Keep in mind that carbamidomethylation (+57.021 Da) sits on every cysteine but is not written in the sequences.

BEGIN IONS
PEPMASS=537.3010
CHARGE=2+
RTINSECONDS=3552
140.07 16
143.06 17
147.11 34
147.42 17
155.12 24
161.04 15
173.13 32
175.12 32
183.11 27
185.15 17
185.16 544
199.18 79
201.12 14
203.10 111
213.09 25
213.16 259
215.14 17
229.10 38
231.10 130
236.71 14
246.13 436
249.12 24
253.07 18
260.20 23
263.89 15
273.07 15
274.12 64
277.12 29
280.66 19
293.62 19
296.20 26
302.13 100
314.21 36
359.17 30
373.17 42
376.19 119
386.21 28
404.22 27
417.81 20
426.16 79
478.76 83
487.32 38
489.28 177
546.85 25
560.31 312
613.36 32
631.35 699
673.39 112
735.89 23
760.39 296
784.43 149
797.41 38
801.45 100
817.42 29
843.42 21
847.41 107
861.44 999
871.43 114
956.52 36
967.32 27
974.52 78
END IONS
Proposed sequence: VLTEAAINSR (0.99)
Chemical formula: C45H80N14O16
Theoretical neutral mass: 1072.5877 Da
Precursor mass error: -0.2 ppm
Matched intensity: 68%
Cleavages seen: 8 of 9
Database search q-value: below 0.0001
Source protein: DNA-directed RNA polymerase subunit beta' (rpoC, Q6MJ10)
Residues: 1311-1320
Taxon: Bdellovibrio bacteriovorus
Observed mass: 1072.587 Da
Order not shown by the fragments: N8-S9
Matched peaks: {"175.12": "y1", "185.16": "a2", "203.10": "internal TE-CO", "213.09": "internal TE-H2O", "213.16": "b2", "215.14": "internal LT", "231.10": "internal TE", "280.66": "y5^2", "296.20": "b3-H2O", "302.13": "internal TEA", "314.21": "b3", "359.17": "y3-NH3", "373.17": "internal TEAA", "376.19": "y3", "478.76": "y9-H2O^2", "489.28": "y4", "560.31": "y5", "631.35": "y6", "760.39": "y7", "843.42": "y8-H2O", "861.44": "y8", "956.52": "y9-H2O", "974.52": "y9"}

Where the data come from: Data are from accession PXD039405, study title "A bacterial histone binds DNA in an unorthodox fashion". Sample conditions: organism: Bdellovibrio bacteriovorus; material: cells; extract: whole cell extract; method: Q Exactive, HCD, 120 min gradient. Proteins were digested with trypsin. Fragmented using HCD.